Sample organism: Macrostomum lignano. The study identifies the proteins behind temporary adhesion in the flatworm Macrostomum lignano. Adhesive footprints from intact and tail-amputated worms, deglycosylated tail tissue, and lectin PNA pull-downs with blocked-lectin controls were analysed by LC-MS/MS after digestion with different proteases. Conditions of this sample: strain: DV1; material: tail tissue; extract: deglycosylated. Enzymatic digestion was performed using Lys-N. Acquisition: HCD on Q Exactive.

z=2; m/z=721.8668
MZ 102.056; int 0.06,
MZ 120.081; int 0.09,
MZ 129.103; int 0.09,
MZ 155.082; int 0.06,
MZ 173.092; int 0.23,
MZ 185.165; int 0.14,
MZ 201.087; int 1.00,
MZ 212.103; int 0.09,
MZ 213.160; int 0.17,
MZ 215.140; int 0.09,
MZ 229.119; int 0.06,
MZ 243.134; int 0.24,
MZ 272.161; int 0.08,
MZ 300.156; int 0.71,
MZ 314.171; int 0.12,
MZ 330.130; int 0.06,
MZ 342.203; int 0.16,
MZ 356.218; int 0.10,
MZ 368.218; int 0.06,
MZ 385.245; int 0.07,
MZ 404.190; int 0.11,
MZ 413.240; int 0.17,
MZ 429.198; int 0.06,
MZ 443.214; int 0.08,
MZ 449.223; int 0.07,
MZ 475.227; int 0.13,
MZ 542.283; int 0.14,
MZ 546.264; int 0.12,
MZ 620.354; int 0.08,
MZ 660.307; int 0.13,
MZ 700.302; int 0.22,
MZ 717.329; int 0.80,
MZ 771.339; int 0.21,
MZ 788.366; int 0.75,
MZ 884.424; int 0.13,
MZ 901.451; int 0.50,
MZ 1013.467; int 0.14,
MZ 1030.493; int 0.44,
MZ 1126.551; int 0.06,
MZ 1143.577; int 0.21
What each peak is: imm(E) (102.056), a2+ (173.092), internal-VL-CO (185.165), b2+ (201.087), internal-VL (213.160), internal-LE-CO (215.140), internal-EV (229.119), internal-LE (243.134), a3+ (272.161), b3+ (300.156), internal-ELA (314.171), internal-EVL (342.203), internal-LEL (356.218), a4+ (385.245), y3+ (404.190), b4+ (413.240), y4+ (475.227), b5+ (542.283), y5+ (546.264), y6+ (660.307), y7-NH3+ (700.302), y7+ (717.329), y8-NH3+ (771.339), y8+ (788.366), y9-NH3+ (884.424), y9+ (901.451), y10-NH3+ (1013.467), y10+ (1030.493), y11-NH3+ (1126.551), y11+ (1143.577)
First choice: AEVLELAGNAARDN
Confidence: firm, 99%
Mods: none
Chemical formula: C59H99N19O23
Mass error: +2.0 ppm
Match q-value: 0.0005
Observed mass: 1441.719 Da